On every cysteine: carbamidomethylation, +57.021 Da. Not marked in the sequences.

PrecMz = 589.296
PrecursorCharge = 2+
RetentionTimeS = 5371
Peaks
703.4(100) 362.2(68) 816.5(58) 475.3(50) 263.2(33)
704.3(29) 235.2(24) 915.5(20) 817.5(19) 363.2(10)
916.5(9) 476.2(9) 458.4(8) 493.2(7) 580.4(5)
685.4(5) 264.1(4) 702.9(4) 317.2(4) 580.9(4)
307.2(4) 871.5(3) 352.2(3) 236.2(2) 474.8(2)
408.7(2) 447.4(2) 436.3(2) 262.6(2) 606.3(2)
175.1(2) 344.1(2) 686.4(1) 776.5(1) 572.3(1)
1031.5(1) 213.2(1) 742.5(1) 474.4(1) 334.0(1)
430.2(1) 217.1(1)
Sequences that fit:
1. DFVLPIGECK [99%]
Modifications: only the fixed ones
Calculated mass: 1176.5849 Da
Share of listed intensity explained: 89%
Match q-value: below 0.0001
From protein: Pyruvate dehydrogenase E1 component subunit beta (AB1Y20_019886, A0AB34JWF9)
Species: Prymnesium parvum
Fragment ions: 235.2 -> a2, 263.2 -> b2, 307.2 -> y2, 352.2 -> y6++, 362.2 -> b3, 363.2 -> b3 M+1, 458.4 -> y8++, 475.3 -> b4, 493.2 -> y4, 580.4 -> precursor-H2O++, 703.4 -> y6, 704.3 -> y6 M+1, 742.5 -> b7, 816.5 -> y7, 817.5 -> y7 M+1, 871.5 -> b8, 915.5 -> y8, 916.5 -> y8 M+1, 1031.5 -> b9

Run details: Sample: Prymnesium parvum. Conditions of this sample: strain: 12B1; material: lyophilized cell pellet; extract: tryptic peptides (urea/SDS lysate). Digestion protease: trypsin. The measurements used Orbitrap Fusion as the mass spectrometer and CID for fragmentation. Fragment m/z values are accurate only to about 0.5.